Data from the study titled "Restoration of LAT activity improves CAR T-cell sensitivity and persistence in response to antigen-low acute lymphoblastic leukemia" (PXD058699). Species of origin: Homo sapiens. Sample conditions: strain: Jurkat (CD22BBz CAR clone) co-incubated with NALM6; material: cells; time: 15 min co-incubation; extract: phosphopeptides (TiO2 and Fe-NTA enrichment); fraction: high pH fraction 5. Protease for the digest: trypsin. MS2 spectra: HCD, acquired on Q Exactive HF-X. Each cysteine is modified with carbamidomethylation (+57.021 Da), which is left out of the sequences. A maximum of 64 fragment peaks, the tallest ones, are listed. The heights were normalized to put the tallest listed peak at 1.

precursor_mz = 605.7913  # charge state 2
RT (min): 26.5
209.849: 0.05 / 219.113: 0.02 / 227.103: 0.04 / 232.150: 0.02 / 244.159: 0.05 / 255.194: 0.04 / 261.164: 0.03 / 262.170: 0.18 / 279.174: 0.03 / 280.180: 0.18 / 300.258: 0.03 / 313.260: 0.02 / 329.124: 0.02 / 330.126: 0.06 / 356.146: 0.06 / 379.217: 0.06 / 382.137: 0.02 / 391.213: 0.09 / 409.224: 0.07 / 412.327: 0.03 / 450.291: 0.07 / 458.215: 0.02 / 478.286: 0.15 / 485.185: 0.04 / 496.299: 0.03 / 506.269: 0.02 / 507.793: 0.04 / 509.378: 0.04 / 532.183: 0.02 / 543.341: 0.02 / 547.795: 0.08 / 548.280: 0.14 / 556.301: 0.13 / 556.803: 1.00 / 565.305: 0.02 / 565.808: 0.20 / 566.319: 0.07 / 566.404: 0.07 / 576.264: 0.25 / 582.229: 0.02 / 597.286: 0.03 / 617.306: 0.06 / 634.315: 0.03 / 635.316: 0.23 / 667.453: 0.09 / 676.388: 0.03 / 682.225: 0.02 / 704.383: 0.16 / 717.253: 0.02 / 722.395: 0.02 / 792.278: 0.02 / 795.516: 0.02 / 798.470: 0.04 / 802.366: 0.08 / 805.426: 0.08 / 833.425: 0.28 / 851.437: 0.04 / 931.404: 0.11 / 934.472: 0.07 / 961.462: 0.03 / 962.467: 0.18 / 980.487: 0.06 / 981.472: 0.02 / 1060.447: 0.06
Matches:
- R[Label:13C(6)]S[Phospho]FVPEEEK[Label:2H(4)] [near certain, 99%]
Modifications: a heavy SILAC label on R1, phosphorylation on S2 and a SILAC label on K9
Formula: C43[13C]6H74[2H]4N13O20P
Precursor error: +0.4 ppm
Matched intensity: 64%
Backbone bonds with an ion: 5 of 8
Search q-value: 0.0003
From protein: PHD finger protein 14 (PHF14, O94880)
Species: Homo sapiens
Peak annotations:
mz,ion
227.103,PE internal
232.150,b2-H3PO4
262.170,y2-H2O
280.180,y2
330.126,b2
356.146,PEE internal
379.217,b3-H3PO4
391.213,y3-H2O
409.224,y3
478.286,b4-H3PO4
485.185,PEEE internal
556.803,parent-H3PO4++
576.264,b4
597.286,parent-NH3++
617.306,y5-H2O
635.316,y5
704.383,b6-H3PO4
802.366,b6
833.425,b7-H3PO4
931.404,b7
962.467,b8-H3PO4
1060.447,b8